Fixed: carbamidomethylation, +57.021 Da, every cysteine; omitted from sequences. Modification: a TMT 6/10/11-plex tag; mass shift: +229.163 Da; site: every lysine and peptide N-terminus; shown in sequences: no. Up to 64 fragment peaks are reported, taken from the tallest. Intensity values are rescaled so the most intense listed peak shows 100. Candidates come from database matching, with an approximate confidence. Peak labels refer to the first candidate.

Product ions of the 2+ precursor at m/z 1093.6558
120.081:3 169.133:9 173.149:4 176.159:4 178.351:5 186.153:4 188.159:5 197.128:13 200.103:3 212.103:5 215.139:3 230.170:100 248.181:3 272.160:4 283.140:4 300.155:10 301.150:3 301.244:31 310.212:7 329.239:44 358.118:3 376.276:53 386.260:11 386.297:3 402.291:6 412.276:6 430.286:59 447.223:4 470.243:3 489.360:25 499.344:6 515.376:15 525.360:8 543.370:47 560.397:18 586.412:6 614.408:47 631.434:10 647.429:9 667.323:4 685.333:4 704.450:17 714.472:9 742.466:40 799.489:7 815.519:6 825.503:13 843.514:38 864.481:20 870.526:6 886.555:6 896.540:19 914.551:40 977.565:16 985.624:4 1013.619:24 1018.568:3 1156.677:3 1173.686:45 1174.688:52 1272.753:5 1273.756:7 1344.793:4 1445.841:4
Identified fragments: 376.276 [y1], 489.360 [y2], 560.397 [y3], 647.429 [y4], 704.450 [y5], 864.481 [y6], 977.565 [y7], 1173.686 [y9], 1272.753 [y10], 329.239 [b1], 430.286 [b2], 543.370 [b3], 614.408 [b4], 742.466 [b5], 843.514 [b6], 914.551 [b7], 1013.619 [b8], 412.276 [b2-18], 525.360 [b3-18], 825.503 [b6-18], 896.540 [b7-18], 301.244 [a1], 402.291 [a2], 515.376 [a3], 586.412 [a4], 714.472 [a5], 815.519 [a6], 886.555 [a7], 985.624 [a8], 169.133 [internal VP-28], 197.128 [internal VP], 200.103 [internal AQ], 215.139 [internal TL], 272.160 [internal TAV], 283.140 [internal AQT-18], 301.150 [internal AQT], 310.212 [internal PVL], 470.243 [internal PVLC], 230.170 [cleaved tag], 1174.688 [y9 isotope], 1273.756 [y10 isotope]
Proposed sequence: VTLAQTAVPVLCGSALK - high, 99%
Modified residues: only the fixed ones | Molecular formula: C92[13C]8H174N22[15N]2O27S | Explained intensity: 88% | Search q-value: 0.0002 | Protein: Ribosome-releasing factor 2, mitochondrial (GFM2, Q969S9) | Organism: Homo sapiens | Observed mass: 2185.297 Da | Order not fixed by the main ion series: P9-V10

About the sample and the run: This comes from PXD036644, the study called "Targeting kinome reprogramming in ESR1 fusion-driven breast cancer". The study's record names Homo sapiens and Mus musculus. Recorded for this sample: material: patient-derived xenograft tumor; clinical group: ER-positive breast cancer; fraction: 05. The proteins had been digested by trypsin. Instrument: LTQ Orbitrap (fragmentation by HCD).